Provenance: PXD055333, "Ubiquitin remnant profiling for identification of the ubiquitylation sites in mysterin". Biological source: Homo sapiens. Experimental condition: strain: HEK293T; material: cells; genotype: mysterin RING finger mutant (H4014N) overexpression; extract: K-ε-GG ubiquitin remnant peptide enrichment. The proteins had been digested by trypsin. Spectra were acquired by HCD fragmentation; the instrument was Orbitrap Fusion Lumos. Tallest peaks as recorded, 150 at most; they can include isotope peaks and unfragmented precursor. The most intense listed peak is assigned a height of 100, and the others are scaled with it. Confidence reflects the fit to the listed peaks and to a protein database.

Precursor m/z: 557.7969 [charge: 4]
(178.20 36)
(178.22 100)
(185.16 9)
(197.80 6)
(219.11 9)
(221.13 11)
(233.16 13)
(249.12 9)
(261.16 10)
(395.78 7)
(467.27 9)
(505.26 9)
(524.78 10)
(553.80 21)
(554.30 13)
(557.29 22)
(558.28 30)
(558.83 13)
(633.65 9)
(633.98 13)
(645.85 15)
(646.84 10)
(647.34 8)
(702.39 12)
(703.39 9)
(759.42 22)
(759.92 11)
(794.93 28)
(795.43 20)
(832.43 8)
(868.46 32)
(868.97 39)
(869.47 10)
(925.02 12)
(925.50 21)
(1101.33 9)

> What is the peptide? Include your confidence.
MTFLFANLK[+114.0429]DRDFLVQR
Confidence in the match: very strong, 99%
Runners-up: -

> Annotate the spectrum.
y7++: 467.27
y8++: 524.78
y9++: 645.85
y10++: 702.39
y11++: 759.42
y11++ isotope: 759.92
y12++: 794.93
y12++ isotope: 795.43
y13++: 868.46
y13++ isotope: 868.97
y13++ 2nd isotope: 869.47
y14++: 925.02

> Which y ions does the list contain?
y7, y8, y9, y10, y11, y12, y13 and y14.

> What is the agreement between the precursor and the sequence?
That is an error of +0.6 ppm, since the calculated m/z is 557.7966.

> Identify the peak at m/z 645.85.
The peak at m/z 645.85 belongs to y9++, i.e. the last 9 residues (KDRDFLVQR), charge 2+.